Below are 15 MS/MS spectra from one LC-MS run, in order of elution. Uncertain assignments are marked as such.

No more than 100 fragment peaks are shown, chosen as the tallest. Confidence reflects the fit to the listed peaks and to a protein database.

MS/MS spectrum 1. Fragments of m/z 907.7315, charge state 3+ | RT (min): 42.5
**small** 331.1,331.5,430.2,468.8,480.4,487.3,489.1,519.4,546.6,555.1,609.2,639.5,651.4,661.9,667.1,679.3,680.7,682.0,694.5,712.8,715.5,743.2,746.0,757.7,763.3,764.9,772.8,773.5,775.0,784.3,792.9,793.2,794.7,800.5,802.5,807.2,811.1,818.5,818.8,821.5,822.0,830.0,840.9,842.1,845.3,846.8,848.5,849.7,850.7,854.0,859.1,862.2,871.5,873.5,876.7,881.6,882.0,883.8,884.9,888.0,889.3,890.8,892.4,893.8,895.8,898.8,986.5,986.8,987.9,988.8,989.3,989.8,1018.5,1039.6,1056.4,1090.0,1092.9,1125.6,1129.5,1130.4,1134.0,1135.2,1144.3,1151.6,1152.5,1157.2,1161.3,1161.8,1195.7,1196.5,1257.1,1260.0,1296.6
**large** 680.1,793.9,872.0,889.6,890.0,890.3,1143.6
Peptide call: unknown
Measured neutral mass: 2720.173 Da

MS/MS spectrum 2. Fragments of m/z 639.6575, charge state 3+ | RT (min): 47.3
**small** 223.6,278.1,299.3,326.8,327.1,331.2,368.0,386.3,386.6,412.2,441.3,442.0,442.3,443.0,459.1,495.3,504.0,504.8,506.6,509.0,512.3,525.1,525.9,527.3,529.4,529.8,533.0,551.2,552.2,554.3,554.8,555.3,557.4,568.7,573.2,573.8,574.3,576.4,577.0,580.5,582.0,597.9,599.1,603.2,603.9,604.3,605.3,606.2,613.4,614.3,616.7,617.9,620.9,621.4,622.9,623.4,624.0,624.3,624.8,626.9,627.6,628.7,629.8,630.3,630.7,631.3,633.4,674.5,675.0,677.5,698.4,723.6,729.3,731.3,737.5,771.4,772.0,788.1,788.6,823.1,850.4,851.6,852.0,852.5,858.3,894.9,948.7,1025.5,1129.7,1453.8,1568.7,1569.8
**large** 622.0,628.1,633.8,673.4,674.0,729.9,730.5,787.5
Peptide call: QSGADISISC[Propionamide]IPIDDRR, probable, 90%
Error: +4.4 ppm
Explained intensity: 45%
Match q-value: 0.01
Measured neutral mass: 1915.951 Da
Ions assigned: 327.1 b4-NH3, 331.2 y2, 386.3 y6(2+), 441.3 b5-H2O, 442.0 b5-NH3, 459.1 b5, 529.8 y8(2+), 554.3 b6-H2O, 555.3 b6-NH3, 573.2 y9(2+), 620.9 y10-H2O(2+), 622.0 b12(2+), 629.8 y10(2+), 633.8 prec-H2O(3+), 673.4 y11(2+), 729.9 y12(2+), 771.4 y6, 787.5 y13(2+), 823.1 y14(2+), 851.6 y15(2+), 894.9 y16(2+)

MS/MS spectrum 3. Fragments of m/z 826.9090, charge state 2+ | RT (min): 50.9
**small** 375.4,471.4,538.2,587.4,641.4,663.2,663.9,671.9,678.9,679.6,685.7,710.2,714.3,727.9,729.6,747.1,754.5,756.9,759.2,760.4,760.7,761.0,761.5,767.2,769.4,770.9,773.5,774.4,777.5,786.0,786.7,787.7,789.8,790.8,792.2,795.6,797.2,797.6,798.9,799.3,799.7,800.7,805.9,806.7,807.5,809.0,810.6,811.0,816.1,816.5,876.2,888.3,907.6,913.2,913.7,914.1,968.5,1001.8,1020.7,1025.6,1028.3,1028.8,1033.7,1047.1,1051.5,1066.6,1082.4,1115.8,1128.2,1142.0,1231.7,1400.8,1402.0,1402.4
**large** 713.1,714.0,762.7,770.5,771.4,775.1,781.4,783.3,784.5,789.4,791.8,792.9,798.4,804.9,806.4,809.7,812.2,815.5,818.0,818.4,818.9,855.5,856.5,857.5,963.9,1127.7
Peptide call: DHGIN[Deamidated]FIGPNPDSIR, probable, 95%
Error: +4.8 ppm
Explained intensity: 17%
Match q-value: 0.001
Measured neutral mass: 1651.803 Da
Ions assigned: 375.4 y3, 538.2 b5, 587.4 y5, 769.4 y14(2+), 781.4 b7-NH3 or y7-NH3, 798.4 y7 or b7, 818.0 prec-H2O(2+), 855.5 y8, 856.5 y8 isotope, 968.5 y9, 1066.6 b10, 1115.8 y10, 1400.8 y13, 1402.0 y13 isotope

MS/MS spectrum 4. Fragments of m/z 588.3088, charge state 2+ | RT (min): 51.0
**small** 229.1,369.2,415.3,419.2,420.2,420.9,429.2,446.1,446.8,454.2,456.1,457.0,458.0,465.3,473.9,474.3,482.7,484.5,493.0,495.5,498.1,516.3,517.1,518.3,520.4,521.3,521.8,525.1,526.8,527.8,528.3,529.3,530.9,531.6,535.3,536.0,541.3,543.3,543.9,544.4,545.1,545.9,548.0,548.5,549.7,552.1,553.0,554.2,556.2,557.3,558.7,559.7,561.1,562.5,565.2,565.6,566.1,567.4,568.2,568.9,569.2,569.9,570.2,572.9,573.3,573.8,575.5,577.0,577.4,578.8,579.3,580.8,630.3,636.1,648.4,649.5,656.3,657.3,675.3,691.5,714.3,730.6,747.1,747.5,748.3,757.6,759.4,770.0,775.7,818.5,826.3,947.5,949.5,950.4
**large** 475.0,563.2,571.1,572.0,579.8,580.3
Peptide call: DLQ[Deamidated]AVQTPFR, secure, 99%
Error: +4.1 ppm
Explained intensity: 23%
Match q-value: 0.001
Measured neutral mass: 1174.603 Da
Ions assigned: 419.2 y3, 420.2 y3 isotope, 429.2 b4, 520.4 y4, 521.3 y4 isotope, 528.3 b5, 529.3 b5 isotope, 579.8 prec-H2O(2+), 580.3 prec-NH3(2+), 648.4 y5, 649.5 y5 isotope, 656.3 b6, 747.5 y6, 818.5 y7

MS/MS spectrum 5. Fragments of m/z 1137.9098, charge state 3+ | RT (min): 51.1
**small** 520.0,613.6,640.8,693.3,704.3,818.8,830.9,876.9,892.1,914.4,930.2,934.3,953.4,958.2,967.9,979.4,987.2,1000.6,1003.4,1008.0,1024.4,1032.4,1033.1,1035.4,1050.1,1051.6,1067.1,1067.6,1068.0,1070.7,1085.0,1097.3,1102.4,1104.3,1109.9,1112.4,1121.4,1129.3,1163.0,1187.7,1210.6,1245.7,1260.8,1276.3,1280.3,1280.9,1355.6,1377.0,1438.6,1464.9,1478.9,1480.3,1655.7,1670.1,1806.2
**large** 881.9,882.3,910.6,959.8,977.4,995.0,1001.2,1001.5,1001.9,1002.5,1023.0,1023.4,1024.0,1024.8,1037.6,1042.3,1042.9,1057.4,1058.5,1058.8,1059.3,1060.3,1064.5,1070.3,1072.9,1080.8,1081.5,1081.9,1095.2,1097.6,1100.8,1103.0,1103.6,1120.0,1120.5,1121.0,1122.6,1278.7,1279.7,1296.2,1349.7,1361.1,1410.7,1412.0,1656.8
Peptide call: FIDEGTVVHGNQIPVNNVQAPVNTYQDTAAAK via the M+1 peak, uncertain, 40%; or FIDEGTVVHGNQIPVNN[Deamidated]VQAPVNTYQDTAAAK, outside chance, 5%; or FIDEGTVVHGNQIPVN[Deamidated]NVQAPVNTYQDTAAAK, outside chance, 5%
Measured neutral mass: 3410.708 Da (M+1 peak)
Ions assigned (first sequence): 704.3 y7, 967.9 b18(2+), 1001.2 y19(2+), 1037.6 b10-H2O, 1057.4 y20(2+), 1064.5 y10-H2O, 1067.1 b20(2+), 1278.7 y12, 1279.7 y12 isotope, 1349.7 y13, 1410.7 b13

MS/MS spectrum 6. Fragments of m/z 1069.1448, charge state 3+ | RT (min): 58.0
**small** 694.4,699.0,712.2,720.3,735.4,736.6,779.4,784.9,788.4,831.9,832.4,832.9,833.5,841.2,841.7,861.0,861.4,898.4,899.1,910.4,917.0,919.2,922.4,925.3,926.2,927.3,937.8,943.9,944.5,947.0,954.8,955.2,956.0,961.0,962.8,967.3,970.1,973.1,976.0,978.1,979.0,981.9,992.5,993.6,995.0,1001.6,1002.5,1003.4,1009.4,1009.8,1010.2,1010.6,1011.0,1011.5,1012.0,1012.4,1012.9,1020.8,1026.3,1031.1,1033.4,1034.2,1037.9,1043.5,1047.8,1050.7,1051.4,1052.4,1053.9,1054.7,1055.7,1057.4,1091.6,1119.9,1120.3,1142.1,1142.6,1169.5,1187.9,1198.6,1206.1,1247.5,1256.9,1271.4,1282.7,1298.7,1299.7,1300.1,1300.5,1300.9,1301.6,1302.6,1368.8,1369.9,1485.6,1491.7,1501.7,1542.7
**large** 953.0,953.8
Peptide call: MSYSPQTGDGYLPSGPPPPSGYAN[Deamidated]AMYEGGR, favoured, 80%
Measured neutral mass: 3204.413 Da
Ions assigned: 832.9 y16(2+), 861.4 y17(2+), 898.4 y8, 953.8 y19(2+), 1206.1 y24(2+), 1300.5 b12

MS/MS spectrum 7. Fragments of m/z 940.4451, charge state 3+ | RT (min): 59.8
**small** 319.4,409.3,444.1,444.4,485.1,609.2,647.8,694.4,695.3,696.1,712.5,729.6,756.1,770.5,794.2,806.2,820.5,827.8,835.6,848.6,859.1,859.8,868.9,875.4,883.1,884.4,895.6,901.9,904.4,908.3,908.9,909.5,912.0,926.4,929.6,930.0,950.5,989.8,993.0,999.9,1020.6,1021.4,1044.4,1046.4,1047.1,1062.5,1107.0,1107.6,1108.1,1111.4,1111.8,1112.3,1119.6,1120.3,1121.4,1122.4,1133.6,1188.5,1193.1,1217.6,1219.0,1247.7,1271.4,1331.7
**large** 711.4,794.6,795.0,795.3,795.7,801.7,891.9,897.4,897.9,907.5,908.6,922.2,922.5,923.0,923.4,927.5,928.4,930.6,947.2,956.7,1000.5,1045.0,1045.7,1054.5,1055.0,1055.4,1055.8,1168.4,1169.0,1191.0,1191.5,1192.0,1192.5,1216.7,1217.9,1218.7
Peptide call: NWQASSDSGIFGSLDMAVEDLGFLMK via the M+1 peak, uncertain, 60%
Measured neutral mass: 2818.313 Da (M+1 peak)
Ions assigned: 884.4 b17(2+), 1046.4 b10, 1122.4 y10, 1271.4 b24(2+)

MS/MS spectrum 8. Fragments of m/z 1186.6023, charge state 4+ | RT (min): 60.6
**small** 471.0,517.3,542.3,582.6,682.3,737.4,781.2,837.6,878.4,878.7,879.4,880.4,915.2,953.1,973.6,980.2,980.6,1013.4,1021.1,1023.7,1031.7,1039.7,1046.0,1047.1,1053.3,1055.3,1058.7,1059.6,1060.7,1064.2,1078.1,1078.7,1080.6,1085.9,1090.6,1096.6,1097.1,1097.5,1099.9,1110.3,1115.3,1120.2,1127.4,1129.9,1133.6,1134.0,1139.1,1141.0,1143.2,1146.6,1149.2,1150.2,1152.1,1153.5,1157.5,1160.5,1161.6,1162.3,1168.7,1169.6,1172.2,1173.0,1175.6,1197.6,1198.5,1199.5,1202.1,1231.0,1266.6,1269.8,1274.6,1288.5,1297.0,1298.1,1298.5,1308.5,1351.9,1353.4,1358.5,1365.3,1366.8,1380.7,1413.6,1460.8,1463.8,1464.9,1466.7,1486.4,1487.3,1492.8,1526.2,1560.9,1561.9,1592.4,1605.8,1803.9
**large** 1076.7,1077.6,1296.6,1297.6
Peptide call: unidentified
Measured neutral mass: 4742.380 Da

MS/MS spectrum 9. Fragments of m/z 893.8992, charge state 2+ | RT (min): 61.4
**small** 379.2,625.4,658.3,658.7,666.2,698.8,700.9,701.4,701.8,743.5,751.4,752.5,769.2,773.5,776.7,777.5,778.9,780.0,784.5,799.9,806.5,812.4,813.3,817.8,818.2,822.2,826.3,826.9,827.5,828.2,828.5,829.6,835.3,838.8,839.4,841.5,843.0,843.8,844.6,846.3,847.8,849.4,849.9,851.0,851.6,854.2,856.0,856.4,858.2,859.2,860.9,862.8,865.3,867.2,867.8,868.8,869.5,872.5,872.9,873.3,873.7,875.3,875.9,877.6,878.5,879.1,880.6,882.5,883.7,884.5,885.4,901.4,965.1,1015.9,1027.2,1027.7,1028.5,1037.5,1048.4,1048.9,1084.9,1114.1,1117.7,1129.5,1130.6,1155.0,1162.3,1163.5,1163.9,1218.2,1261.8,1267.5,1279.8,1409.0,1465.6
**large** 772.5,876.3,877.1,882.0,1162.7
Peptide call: C[Propionamide]FGFVNFENPEDAAR, probable, 85%
Error: +3.2 ppm
Explained intensity: 16%
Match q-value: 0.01
Measured neutral mass: 1785.784 Da
Ions assigned: 379.2 b3, 625.4 b5, 658.3 y6, 772.5 y7, 773.5 y7 isotope, 869.5 b7-NH3, 901.4 y8, 1048.4 y9, 1129.5 b9, 1130.6 b9 isotope, 1162.7 y10, 1261.8 y11, 1465.6 y13

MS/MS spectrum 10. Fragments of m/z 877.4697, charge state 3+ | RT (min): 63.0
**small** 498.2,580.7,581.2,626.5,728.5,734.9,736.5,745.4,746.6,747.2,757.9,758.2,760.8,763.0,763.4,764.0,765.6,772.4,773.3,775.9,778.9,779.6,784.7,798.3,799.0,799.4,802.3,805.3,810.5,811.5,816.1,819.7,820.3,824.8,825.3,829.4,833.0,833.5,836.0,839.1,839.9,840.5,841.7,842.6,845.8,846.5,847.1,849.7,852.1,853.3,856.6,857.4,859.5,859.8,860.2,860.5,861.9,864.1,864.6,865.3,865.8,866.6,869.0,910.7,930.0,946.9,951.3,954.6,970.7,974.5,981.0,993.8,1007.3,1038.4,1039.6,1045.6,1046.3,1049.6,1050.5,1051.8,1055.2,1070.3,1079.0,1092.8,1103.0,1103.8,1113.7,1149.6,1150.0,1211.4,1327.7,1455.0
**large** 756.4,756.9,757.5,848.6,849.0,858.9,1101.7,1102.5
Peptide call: C[Carbamidomethyl]TAAQLQTVQGYRDQVLAALAPVR via the M+1 peak, uncertain, 45%; or C[Carbamidomethyl]TAAQLQTVQGYRDQ[Deamidated]VLAALAPVR, outside chance, 25%; or C[Carbamidomethyl]TAAQLQTVQ[Deamidated]GYRDQVLAALAPVR, outside chance, 10%; or C[Carbamidomethyl]TAAQLQTVQGYR[Deamidated]DQVLAALAPVR, outside chance, 5%
Measured neutral mass: 2629.387 Da (M+1 peak)
Ions assigned (first sequence): 626.5 y6, 736.5 y13(2+), 773.3 b7, 810.5 y8, 811.5 y8 isotope, 829.4 y15(2+), 852.1 b15-H2O(2+), 857.4 b8-NH3, 910.7 b16(2+), 1038.4 b19(2+), 1049.6 y19(2+), 1101.7 b10, 1102.5 b10 isotope, 1113.7 y20(2+), 1149.6 y21(2+)

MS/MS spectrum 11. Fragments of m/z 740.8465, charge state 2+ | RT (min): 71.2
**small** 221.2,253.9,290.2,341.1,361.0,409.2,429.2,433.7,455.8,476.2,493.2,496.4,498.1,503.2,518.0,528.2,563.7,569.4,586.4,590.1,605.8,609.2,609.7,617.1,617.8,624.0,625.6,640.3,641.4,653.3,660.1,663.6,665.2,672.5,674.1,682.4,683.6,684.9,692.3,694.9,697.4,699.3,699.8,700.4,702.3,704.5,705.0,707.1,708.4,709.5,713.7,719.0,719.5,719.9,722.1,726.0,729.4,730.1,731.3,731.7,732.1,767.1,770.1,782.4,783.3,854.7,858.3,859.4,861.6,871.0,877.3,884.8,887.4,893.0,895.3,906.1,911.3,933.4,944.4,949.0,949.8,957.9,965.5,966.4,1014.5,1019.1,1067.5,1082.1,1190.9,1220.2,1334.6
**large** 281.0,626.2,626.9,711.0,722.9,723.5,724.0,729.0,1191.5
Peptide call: DNLATAIQ[Deamidated]EYAPSS, favoured, 80%
Measured neutral mass: 1479.678 Da
Ions assigned: 290.2 y3, 498.1 b5-NH3, 569.4 b6-NH3, 586.4 b6, 653.3 y6, 682.4 b7-NH3, 699.3 b7, 732.1 prec-H2O(2+), 782.4 y7, 895.3 y8, 1067.5 y10, 1191.5 b11

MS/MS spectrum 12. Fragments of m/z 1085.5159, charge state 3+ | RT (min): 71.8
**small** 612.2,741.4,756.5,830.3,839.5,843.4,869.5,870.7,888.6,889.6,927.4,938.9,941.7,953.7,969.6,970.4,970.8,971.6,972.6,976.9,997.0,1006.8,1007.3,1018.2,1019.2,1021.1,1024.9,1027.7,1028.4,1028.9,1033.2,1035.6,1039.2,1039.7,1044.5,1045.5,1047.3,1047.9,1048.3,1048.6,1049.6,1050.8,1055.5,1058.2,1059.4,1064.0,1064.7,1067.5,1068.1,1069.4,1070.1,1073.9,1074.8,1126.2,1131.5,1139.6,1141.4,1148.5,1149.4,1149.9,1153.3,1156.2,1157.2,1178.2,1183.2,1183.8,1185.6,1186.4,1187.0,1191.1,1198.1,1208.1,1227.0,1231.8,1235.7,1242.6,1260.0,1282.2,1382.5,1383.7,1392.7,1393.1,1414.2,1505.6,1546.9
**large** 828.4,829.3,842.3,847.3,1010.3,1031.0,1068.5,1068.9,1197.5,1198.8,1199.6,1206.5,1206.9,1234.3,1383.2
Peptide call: no reliable match
Measured neutral mass: 3253.526 Da

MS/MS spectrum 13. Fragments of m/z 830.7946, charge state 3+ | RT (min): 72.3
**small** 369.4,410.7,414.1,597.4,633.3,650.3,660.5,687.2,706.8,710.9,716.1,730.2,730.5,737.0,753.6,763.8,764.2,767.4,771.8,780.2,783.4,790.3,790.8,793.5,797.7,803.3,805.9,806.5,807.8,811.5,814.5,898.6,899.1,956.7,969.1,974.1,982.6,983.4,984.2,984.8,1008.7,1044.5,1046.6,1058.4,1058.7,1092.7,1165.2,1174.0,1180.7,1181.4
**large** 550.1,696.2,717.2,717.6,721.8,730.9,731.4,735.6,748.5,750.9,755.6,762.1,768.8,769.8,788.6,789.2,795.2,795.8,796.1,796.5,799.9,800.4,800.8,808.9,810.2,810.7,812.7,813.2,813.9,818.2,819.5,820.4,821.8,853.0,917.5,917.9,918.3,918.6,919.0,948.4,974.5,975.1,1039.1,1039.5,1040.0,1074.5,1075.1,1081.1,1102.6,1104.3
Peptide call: unidentified
Measured neutral mass: 2489.362 Da

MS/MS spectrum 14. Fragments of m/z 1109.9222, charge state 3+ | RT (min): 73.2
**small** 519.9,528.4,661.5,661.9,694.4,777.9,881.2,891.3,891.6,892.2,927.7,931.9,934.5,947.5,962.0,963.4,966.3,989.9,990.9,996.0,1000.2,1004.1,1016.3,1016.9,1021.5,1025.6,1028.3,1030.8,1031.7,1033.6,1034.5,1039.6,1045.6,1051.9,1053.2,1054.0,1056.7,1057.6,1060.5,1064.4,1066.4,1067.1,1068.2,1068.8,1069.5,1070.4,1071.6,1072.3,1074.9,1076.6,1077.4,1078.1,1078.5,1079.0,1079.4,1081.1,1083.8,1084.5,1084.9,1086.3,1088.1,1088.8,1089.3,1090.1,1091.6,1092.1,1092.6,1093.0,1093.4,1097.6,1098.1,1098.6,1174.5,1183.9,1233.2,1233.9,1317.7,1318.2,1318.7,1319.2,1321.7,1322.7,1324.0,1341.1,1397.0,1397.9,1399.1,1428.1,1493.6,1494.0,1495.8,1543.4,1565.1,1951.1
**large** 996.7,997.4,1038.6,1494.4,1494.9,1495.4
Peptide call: LGGIPVGVVAVETQ[Deamidated]TVMQIIPADPGQLDSHER, uncertain, 50%; or LGGIPVGVVAVETQTVMQ[Deamidated]IIPADPGQLDSHER, outside chance, 15%; or LGGIPVGVVAVETQTVMQIIPADPGQLDSHER via the M+1 peak, outside chance, 10%
Measured neutral mass: 3326.745 Da
Ions assigned (first sequence): 519.9 y9(2+), 528.4 y4, 661.5 y12(2+) or b14(2+), 891.3 b18(2+), 996.7 y28(3+), 1034.5 y29(3+), 1038.6 y9, 1039.6 y9 isotope, 1068.8 y19(2+), 1088.1 b22(2+), 1091.6 b12, 1183.9 y21(2+), 1233.2 y22(2+), 1318.2 y24(2+), 1321.7 y12 or b14, 1494.4 y28(2+)

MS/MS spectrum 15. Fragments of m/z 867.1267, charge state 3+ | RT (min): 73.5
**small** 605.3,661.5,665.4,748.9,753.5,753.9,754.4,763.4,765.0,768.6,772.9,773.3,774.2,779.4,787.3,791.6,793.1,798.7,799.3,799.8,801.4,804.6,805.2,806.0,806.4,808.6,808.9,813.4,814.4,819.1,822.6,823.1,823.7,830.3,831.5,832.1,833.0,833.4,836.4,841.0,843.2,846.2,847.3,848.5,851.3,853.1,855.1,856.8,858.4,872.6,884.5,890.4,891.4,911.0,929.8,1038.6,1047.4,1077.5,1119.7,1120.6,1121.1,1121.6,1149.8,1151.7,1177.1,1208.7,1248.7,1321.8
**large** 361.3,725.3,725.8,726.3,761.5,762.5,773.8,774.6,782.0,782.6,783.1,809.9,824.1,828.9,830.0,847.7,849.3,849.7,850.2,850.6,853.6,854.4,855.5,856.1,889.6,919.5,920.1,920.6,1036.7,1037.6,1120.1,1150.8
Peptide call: NVGHEISENDLLQLFQPFGVITK via the M+1 peak, favoured, 70%
Measured neutral mass: 2598.358 Da (M+1 peak)
Ions assigned: 361.3 y3, 661.5 b12(2+), 725.8 b13(2+), 761.5 y7, 782.0 b14(2+), 809.9 y14(2+), 855.5 b15(2+), 889.6 y8, 919.5 b16(2+), 1036.7 y9, 1077.5 b10-H2O, 1119.7 b20(2+), 1149.8 y10

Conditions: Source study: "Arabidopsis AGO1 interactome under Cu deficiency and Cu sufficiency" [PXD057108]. Sample source (organism): Arabidopsis thaliana. Conditions of this sample: strain: Col-0; material: seedlings; time: 12 days growth; extract: Strep-Tactin affinity purification of TST-AGO1 complexes. Digestion enzyme: trypsin. Fragmentation was carried out by CID, with Orbitrap Fusion as the instrument. Fragments were measured at unit resolution, so match them within 0.5 m/z.